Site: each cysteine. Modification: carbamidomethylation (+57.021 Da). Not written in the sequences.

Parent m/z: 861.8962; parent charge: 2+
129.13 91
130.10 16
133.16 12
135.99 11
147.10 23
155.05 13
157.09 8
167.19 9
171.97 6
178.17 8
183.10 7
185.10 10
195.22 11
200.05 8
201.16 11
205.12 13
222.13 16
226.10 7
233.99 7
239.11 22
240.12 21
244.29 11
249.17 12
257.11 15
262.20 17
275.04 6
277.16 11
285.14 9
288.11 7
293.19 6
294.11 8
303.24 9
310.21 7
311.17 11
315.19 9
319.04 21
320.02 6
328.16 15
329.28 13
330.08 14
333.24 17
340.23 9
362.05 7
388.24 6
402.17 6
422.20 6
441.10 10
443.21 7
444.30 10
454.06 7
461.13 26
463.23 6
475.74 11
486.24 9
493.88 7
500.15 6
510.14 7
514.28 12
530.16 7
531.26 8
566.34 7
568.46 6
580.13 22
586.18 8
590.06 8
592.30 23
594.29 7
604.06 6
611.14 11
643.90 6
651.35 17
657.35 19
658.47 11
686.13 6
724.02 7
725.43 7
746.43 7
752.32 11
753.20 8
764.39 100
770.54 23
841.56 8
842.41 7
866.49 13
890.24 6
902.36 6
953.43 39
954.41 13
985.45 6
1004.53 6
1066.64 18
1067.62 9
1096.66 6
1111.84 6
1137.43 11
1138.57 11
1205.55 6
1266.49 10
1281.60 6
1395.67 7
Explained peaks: 147.10 y1+ +K, 262.20 y2+ +D, 333.24 y3+ +A, 461.13 y4+ +Q, 592.30 y5+ +M, 752.32 y6+ +C, 866.49 y7+ +N, 953.43 y8+ +S, 1066.64 y9+ +L, 1137.43 y10+ +A, 1266.49 y11+ +E, 1395.67 y12+ +E, 257.11 b2+ +KQ, 328.16 b3+ +A, 586.18 b5+ +EE, 657.35 b6+ +A, 770.54 b7+ +L, 129.13 y1-H2O+, 315.19 y3-H2O+, 443.21 y4-H2O+, 444.30 y4-NH3+, 239.11 b2-H2O+, 310.21 b3-H2O+, 311.17 b3-NH3+, 568.46 b5-H2O+, 954.41 y8+ iso1, 1067.62 y9+ iso1
Putative IDs: {"KQAEEALSNCMQADK": "99%"}
Precursor mass error: +3.8 ppm; Source protein: Janus kinase and microtubule-interacting protein 1 (Jakmip1, Q3SWS9); Location: 163-177; Organism: Rattus norvegicus

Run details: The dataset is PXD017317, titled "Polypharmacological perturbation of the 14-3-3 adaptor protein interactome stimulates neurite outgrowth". The sample material stems from Rattus norvegicus. Experimental condition: material: cortical neuron lysate; time: 7 days in vitro; extract: GST-14-3-3 epsilon pull-down. Proteolysis was carried out with trypsin. The mass spectrometer was Orbitrap Fusion. MS2 resolution: low (0.5 m/z tolerance).